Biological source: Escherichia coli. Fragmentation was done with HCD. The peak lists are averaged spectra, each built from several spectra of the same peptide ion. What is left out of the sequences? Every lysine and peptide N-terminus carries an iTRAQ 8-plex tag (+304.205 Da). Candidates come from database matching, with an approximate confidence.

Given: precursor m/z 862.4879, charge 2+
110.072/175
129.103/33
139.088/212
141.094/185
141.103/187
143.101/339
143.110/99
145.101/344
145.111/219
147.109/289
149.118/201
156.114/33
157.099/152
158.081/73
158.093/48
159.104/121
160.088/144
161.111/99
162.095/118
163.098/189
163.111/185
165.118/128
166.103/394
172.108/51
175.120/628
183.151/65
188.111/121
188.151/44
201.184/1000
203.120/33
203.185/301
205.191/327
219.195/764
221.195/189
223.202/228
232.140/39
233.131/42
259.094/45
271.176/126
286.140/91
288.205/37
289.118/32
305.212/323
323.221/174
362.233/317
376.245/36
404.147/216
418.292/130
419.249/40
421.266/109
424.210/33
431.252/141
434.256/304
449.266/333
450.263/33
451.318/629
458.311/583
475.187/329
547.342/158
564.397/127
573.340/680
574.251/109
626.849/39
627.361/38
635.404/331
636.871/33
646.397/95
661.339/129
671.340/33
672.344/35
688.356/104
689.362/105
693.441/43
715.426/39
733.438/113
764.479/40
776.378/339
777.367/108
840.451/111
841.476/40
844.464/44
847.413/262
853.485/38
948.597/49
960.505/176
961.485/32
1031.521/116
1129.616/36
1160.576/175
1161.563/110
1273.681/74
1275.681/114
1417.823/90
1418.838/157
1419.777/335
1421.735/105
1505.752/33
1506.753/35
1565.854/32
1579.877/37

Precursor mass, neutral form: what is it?
Result 1722.961 Da; calc: (m/z − 1.00728) × 2.

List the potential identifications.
{"GSPDDALAEIK": "99%"}

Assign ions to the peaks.
305.212 (whole tag), 362.233 (b1), 421.266 (a2), 431.252 (b2-H2O), 449.266 (b2), 450.263 (b2 M+1), 451.318 (y1), 564.397 (y2), 661.339 (b4), 693.441 (y3), 764.479 (y4), 776.378 (b5), 847.413 (b6), 853.485 (p-H2O 2+), 948.597 (y6), 960.505 (b7), 1031.521 (b8), 1160.576 (b9), 1161.563 (b9 M+1), 1273.681 (b10), 1275.681 (y9)

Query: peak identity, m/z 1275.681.
m/z 1275.681 is identified as y9, representing the last 9 residues (PDDALAEIK), charge 1+.

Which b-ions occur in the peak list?
b1, b2, b4, b5, b6, b7, b8, b9 and b10.